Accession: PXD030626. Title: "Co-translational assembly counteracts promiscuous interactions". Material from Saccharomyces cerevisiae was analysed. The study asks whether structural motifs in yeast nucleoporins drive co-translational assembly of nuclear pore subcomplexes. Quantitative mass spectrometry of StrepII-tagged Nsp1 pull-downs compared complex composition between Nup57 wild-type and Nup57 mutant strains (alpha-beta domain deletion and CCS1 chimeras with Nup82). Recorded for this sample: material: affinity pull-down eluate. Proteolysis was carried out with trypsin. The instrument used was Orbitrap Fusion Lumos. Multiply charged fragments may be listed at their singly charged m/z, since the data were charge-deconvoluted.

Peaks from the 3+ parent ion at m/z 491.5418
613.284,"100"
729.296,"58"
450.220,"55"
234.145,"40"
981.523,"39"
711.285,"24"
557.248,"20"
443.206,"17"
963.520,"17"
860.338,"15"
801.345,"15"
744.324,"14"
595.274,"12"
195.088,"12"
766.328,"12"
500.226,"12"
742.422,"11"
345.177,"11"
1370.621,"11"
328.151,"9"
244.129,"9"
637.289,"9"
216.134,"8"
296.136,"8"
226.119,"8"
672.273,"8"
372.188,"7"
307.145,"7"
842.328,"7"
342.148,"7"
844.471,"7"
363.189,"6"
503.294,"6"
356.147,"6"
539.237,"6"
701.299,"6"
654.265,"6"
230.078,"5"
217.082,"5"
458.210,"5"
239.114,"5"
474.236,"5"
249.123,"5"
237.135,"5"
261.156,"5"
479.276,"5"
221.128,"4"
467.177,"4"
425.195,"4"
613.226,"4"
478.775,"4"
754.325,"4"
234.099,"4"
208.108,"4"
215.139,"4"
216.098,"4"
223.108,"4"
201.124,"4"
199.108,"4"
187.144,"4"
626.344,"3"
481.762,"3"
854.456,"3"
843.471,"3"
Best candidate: HGTFGGDGMYSESK, 0.99
Matched intensity: 68%
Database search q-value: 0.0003
Observed mass: 1471.604 Da
Order taken from the database: H1-G2, S13-K14
Annotation: 613.284 -> y5, 729.296 -> b8, 450.220 -> y4, 234.145 -> y2, 711.285 -> b8-H2O, 557.248 -> b6, 443.206 -> b4, 860.338 -> b9, 801.345 -> y7, 744.324 -> y6, 595.274 -> y5-H2O, 195.088 -> b2, 500.226 -> b5, 345.177 -> y3-H2O, 216.134 -> y2-H2O, 296.136 -> b3, 672.273 -> b7, 307.145 -> y5 2+, 842.328 -> b9-H2O, 363.189 -> y3, 356.147 -> b8-H2O 2+, 539.237 -> b6-H2O, 701.299 -> a8, 654.265 -> b7-H2O, 230.078 -> int GGD, 217.082 -> int SE, 249.123 -> int TF, 221.128 -> int TF-CO, 467.177 -> int YSES, 425.195 -> b4-H2O